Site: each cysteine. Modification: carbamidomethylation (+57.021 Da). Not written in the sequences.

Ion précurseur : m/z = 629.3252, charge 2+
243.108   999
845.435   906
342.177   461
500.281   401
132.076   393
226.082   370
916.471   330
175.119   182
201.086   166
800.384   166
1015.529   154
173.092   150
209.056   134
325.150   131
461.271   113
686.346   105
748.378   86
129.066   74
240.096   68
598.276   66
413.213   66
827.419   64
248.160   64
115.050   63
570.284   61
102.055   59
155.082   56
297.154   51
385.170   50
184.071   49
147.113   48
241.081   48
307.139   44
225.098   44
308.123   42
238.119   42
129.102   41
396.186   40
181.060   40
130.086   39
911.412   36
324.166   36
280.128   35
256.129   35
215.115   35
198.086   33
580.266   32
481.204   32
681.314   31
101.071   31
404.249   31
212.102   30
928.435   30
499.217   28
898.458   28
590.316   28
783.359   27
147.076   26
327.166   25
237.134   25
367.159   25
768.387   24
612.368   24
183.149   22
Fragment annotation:
147.11	y1
248.16	y2
404.25	y4
461.27	y5
590.32	y6
748.38	y8
845.44	y9
916.47	y10
243.11	b2
342.18	b3
413.21	b4
911.41	b10
129.10	y1-H2O
130.09	y1-NH3
827.42	y9-H2O
898.46	y10-H2O
225.10	b2-H2O
226.08	b2-NH3
324.17	b3-H2O
325.15	b3-NH3
396.19	b4-NH3
215.12	a2
115.05	int. GG
155.08	int. PG
238.12	int. PGT-H2O
256.13	int. PGT
327.17	int. APGT
385.17	int. PGTE
499.22	int. PGTEGG
101.07	imm Q
102.06	imm E
Putative peptide: NQVAPGTEGGVTK (very high, 99%)
PTMs: none; Calculated mass: 1256.6361 Da; Intensity explained: 61%; Bond coverage: 10 of 12; Neutral mass: 1256.636 Da

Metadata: Digestion protease: trypsin. MS/MS acquired on Q Exactive. Fragments with a clear isotope pattern were recalculated as singly charged ions.